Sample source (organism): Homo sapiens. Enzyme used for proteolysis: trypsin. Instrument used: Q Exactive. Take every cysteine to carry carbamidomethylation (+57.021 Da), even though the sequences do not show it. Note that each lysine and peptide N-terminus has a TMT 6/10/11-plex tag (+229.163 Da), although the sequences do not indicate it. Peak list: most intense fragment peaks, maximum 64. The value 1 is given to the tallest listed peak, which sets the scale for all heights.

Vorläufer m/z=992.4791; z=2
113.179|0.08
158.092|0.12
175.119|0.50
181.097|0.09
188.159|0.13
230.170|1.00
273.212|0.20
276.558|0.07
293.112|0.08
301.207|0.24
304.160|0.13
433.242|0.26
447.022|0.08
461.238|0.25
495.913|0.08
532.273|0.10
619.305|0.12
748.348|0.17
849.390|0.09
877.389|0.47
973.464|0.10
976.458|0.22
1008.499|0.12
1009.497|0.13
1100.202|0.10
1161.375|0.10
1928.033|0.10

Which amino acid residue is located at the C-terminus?
R, that is, arginine.

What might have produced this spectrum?
ACASEEVPTLTYEER
Match probability: 0.99

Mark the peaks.
175.119 y1, 304.160 y2, 1008.499 y8, 301.207 b1, 461.238 b2, 532.273 b3, 619.305 b4, 748.348 b5, 877.389 b6, 976.458 b7, 158.092 y1-17, 273.212 a1, 433.242 a2, 849.390 a6, 293.112 internal YE, 230.170 tag ion, 1009.497 y8+i

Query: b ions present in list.
b1, b2, b3, b4, b5, b6 and b7.

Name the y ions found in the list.
y1, y2 and y8.

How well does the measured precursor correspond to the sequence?
Compared with the calculated m/z (992.4802), the error amounts to -1.1 ppm.